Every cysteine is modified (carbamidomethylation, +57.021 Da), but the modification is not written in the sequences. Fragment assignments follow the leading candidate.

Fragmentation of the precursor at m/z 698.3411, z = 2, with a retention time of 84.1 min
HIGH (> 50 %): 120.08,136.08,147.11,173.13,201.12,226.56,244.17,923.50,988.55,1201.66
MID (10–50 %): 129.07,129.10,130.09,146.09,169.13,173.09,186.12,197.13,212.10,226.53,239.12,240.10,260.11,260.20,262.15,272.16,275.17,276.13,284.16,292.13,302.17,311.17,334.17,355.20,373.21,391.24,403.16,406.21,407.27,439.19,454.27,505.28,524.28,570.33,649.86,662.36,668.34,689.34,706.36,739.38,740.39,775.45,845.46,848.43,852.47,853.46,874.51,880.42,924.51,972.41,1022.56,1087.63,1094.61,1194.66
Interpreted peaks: imm(F) 120.08, y_1-H2O 129.10, y_1-NH3 130.09, imm(Y) 136.08, y_1 147.11, b_2-H2O 239.12, b_2-NH3 240.10, y_2 260.20, b_3-NH3 403.16, y_4 570.33, precursor-H2O++ 689.34, y_6 845.46
Top candidate: QQYMFQYFLK
Chance of being right: 99%
Other possibilities: nothing close
Elemental formula: C68H94N14O16S
Calculated mass: 1394.6693 Da
Precursor mass error: -1.2 ppm
Observed mass: 1394.668 Da
Likely also present: SITAVAIAYVMQK, 2+, precursor 697.89. Ions: b_2 201.12, y_2 275.17, b_3 302.17, b_4 373.21, y_3 406.21, y_4 505.28, y_5 668.34, y_6 739.38, y_7 852.47, y_11 1194.66

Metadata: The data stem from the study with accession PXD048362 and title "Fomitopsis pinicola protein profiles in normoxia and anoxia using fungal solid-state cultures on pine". The analysed material came from Fomitopsis pinicola. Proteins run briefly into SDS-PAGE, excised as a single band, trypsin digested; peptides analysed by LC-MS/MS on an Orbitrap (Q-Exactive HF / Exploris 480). Proteolysis: trypsin. The instrument was Orbitrap Exploris 480.